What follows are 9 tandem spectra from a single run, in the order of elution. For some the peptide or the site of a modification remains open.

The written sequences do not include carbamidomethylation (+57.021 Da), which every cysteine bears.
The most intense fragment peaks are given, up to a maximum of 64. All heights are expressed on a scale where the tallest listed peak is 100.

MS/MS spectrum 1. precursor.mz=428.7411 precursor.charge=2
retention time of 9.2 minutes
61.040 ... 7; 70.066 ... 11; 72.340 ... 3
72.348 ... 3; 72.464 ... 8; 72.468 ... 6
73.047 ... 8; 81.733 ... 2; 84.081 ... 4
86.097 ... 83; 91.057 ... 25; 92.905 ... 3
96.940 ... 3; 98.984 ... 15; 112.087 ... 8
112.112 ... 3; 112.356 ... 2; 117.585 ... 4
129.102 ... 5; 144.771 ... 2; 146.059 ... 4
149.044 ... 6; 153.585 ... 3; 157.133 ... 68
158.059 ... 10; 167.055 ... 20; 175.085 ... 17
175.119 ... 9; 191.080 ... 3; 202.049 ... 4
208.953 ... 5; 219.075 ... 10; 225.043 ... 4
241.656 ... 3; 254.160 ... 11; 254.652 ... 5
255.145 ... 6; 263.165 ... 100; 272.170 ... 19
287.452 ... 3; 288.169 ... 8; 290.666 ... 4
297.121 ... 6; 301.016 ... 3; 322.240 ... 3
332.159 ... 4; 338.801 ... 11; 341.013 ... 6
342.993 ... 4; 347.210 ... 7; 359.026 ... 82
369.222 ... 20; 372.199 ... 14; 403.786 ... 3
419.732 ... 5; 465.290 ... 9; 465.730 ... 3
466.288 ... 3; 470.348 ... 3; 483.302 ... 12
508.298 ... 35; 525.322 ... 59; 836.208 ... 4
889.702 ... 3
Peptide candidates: no confident match

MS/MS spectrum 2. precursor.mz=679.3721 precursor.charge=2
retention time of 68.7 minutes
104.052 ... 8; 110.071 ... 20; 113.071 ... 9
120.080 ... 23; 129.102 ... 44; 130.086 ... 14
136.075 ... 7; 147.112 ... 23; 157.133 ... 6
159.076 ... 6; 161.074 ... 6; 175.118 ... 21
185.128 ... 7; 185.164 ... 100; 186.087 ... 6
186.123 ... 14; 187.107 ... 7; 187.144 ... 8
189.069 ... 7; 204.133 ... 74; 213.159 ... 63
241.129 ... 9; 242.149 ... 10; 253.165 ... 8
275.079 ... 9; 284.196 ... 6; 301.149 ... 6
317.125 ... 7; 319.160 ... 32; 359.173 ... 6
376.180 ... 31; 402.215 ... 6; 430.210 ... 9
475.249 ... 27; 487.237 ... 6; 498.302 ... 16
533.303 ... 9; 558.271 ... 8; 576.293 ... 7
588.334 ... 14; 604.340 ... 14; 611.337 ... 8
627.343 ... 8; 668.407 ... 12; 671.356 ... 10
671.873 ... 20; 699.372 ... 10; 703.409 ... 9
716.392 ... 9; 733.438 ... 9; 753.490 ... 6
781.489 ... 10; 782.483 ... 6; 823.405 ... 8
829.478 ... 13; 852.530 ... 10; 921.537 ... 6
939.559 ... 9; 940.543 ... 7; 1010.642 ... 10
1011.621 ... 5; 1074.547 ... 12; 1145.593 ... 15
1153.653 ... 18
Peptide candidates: unidentified
Several fragments fit a peptide of similar m/z: LRLDGLIASVDGK (2+, m/z 678.89): 147.112 [y1+]; 204.133 [y2+]; 319.160 [y3+]; 498.302 [b4+]; 668.407 [b6+]; 781.489 [b7+]; 852.530 [b8+]; 939.559 [b9+]; 1153.653 [b11+]

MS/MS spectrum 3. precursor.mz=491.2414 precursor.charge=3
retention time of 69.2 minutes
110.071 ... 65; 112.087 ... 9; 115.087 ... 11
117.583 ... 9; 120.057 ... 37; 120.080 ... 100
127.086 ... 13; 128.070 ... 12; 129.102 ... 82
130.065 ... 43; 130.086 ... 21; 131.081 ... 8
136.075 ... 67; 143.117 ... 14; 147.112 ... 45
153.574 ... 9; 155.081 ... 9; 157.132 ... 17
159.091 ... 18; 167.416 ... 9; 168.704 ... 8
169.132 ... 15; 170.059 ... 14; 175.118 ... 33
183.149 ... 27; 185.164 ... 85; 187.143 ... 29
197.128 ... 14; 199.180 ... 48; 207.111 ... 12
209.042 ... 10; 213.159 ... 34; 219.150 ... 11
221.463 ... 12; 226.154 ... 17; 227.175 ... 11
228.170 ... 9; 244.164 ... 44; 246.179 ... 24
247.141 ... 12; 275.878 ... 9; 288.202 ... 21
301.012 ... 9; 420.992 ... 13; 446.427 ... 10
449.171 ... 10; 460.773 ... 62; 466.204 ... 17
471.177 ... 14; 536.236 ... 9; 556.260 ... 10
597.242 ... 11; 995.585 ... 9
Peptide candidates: unassigned

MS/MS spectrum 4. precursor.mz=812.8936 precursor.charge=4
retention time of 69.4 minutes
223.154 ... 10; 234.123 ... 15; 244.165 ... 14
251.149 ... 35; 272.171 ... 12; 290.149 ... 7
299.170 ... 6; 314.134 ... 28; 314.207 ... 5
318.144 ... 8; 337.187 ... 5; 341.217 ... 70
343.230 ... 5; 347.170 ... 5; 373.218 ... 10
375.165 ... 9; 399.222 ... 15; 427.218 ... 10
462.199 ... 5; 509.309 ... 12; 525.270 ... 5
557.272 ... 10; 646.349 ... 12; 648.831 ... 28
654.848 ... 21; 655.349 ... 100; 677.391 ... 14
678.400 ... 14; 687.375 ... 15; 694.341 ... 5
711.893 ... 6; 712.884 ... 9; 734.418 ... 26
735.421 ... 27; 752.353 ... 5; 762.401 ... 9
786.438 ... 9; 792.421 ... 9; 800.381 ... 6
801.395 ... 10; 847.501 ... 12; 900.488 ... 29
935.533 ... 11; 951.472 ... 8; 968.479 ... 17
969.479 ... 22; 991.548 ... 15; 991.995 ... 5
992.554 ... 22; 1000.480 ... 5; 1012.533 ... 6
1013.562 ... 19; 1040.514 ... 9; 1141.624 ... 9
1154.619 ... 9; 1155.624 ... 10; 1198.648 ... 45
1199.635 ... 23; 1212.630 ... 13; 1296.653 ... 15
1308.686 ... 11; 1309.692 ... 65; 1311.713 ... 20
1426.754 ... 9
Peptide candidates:
1. LHPEDAVAHANLACALAEQGKMEPAVQSYK (confidence 40%)
Interpreted peaks: 223.154 [a2+]; 251.149 [b2+]; 525.270 [y4+]; 792.421 [y7+]; 951.472 [b27+++]
Probably mixed in: SLIPGYGSLGPAPAPPK (2+, m/z 811.45): 244.165 [y2+]; 314.207 [b3+]; 341.217 [y3+]; 509.309 [y5+]; 734.418 [y8+]; 847.501 [y9+]; 1154.619 [y12+]; 1308.686 [y14+]

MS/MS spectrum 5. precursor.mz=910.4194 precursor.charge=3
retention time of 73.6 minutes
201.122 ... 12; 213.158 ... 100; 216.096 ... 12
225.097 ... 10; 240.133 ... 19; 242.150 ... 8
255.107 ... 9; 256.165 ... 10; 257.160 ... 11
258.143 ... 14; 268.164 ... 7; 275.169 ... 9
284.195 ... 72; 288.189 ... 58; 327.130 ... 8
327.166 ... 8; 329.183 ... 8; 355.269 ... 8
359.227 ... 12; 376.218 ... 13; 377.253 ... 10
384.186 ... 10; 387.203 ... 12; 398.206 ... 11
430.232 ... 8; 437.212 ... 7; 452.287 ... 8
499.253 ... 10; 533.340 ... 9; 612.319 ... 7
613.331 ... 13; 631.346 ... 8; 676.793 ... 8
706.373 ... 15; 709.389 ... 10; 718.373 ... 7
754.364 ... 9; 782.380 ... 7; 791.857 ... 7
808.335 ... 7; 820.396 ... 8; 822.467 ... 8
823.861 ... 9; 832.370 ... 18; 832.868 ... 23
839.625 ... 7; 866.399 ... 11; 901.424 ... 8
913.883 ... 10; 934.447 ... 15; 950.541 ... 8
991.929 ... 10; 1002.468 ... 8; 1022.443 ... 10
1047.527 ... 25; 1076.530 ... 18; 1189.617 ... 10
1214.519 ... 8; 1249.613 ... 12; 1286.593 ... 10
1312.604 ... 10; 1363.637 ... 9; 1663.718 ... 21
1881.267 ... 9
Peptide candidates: not identified

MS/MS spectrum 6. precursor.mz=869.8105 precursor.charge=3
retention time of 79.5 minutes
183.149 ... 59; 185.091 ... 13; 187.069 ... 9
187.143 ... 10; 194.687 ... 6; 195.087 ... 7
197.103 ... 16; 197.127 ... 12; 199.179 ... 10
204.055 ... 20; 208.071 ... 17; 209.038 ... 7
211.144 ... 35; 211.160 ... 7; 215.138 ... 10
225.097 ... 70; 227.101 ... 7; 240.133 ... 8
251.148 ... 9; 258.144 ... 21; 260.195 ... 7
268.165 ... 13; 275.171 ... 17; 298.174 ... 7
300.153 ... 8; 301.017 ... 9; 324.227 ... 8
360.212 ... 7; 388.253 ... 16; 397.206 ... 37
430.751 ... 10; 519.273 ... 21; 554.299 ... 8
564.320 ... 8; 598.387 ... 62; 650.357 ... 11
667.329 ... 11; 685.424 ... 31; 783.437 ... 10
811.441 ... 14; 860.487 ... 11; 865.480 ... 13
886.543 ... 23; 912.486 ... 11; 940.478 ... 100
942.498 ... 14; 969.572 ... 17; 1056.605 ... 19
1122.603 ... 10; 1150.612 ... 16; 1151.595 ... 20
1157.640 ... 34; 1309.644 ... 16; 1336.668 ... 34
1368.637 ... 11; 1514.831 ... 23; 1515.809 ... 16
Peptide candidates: no peptide assigned
Several fragments fit a peptide of similar m/z: ILDRNQAEPIGEITSGNLSPLLQK (3+, m/z 869.47): 275.171 [y2+]; 388.253 [y3+]; 685.424 [y6+]; 811.441 [b7+]; 940.478 [b8+]; 969.572 [y9+]; 1056.605 [y10+]

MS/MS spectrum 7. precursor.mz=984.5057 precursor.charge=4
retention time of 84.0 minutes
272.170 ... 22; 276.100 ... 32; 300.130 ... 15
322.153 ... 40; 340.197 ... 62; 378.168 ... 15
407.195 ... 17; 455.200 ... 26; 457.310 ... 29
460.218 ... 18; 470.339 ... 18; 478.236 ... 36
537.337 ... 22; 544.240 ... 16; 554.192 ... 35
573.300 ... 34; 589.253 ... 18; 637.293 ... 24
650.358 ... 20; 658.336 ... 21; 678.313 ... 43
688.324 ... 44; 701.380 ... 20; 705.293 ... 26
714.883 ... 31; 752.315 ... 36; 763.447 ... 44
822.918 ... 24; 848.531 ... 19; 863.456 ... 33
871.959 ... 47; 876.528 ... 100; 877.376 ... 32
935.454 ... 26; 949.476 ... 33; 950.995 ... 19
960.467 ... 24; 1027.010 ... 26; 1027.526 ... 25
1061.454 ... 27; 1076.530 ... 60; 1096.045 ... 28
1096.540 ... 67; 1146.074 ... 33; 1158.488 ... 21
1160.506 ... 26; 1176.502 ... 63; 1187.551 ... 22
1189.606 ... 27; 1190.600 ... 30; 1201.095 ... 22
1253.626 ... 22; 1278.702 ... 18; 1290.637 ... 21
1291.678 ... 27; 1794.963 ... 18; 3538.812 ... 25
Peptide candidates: no peptide assigned

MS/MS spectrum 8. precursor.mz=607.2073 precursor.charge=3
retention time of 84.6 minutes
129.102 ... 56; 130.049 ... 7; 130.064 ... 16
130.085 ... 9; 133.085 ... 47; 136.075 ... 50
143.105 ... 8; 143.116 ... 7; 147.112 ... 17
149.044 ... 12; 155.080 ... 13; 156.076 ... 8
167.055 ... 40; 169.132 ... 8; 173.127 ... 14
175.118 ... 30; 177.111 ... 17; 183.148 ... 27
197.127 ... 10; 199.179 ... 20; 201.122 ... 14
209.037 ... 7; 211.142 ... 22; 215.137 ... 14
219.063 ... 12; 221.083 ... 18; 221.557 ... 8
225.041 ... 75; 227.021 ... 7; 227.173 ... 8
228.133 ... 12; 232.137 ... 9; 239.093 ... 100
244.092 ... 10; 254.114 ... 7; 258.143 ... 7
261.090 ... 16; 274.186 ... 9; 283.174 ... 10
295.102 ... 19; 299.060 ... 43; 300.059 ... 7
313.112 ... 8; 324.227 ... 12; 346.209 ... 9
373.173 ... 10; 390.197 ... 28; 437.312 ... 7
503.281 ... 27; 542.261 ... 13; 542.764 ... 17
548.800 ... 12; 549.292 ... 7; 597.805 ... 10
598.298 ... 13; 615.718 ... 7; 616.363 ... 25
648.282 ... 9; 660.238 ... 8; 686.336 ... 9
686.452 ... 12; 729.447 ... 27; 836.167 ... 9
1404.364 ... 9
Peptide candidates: not identified

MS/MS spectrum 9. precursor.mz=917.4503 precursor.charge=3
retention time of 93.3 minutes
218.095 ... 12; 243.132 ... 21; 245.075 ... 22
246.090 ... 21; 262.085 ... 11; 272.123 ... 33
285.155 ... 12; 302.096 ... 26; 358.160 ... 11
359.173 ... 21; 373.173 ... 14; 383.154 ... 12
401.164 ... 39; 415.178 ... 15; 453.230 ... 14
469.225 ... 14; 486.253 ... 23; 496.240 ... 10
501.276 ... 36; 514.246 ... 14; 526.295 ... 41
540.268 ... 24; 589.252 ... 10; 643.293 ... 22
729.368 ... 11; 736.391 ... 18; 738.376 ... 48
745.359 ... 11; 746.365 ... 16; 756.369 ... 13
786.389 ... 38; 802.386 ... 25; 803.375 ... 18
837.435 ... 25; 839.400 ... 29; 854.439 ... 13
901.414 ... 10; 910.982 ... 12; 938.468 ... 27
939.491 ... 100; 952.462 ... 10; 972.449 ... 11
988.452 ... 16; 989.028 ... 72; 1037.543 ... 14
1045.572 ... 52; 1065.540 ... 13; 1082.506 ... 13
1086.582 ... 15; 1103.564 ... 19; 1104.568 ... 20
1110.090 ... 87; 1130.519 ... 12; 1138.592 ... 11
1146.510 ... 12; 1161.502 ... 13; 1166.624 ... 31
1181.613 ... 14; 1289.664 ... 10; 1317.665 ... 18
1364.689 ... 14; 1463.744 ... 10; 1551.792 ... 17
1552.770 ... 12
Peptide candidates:
1. GLNAEVTGCSGQLVDLALDTPVPHMR (confidence 90%)
PTMs: only the fixed ones | Molecular formula: C116H192N34O39S2 | Matched intensity: 9% | Cleavages seen: 8 of 25 | Protein: Uncharacterized protein (NITMOv2_3221, A0A0K2GF84)
Interpreted peaks: 285.155 [b3+]; 540.268 [y4+]; 736.391 [y6+]; 837.435 [y7+]; 952.462 [y8+]; 1065.540 [y9+]; 1364.689 [y12+]; 1463.744 [y13+]

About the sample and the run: Organism: Nitrospira moscoviensis. Sample conditions: run type: fraction series; strain: M-1; genome: NZ_CP011801.1; material: cells; medium: NOB mineral salts medium with nitrite; setting: membrane bioreactor, steady state; extract: soluble protein fraction, high pH reversed-phase fractionated; fraction: high pH fraction 6. The digest was prepared with trypsin. The measurements were made on Q Exactive.